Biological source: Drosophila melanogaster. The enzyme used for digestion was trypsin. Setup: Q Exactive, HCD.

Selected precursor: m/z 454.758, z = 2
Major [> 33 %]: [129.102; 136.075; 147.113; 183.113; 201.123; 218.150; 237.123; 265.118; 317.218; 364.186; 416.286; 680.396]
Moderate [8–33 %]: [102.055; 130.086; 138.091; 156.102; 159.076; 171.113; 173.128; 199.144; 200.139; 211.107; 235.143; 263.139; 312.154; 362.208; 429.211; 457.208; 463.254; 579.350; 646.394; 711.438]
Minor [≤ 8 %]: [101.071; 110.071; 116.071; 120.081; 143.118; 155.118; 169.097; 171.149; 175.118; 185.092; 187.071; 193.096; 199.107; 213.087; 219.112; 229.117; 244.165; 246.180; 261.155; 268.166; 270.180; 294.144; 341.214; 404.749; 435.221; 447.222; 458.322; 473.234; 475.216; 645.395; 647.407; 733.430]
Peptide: EVTYVVAK (prob. 0.99)
Modifications: none
Elemental formula: C42H69N9O13
Calculated monoisotopic mass: 907.5015 Da
Matched intensity: 73%
Neutral mass: 907.501 Da
Fragment assignments: 147.113 -> y1; 218.150 -> y2; 317.218 -> y3; 416.286 -> y4; 579.350 -> y5; 680.396 -> y6; 229.117 -> b2; 129.102 -> y1-H2O; 130.086 -> y1-NH3; 200.139 -> y2-H2O; 211.107 -> b2-H2O; 312.154 -> b3-H2O; 475.216 -> b4-H2O; 102.055 -> a1; 201.123 -> a2; 143.118 -> VA-CO internal; 171.113 -> VA internal; 171.149 -> VV-CO internal; 199.144 -> VV internal; 235.143 -> YV-CO internal; 237.123 -> TY-CO internal; 263.139 -> YV internal; 265.118 -> TY internal; 270.180 -> VVA internal; 362.208 -> YVV internal; 364.186 -> VTY internal; 463.254 -> VTYV internal; 136.075 -> imm. Y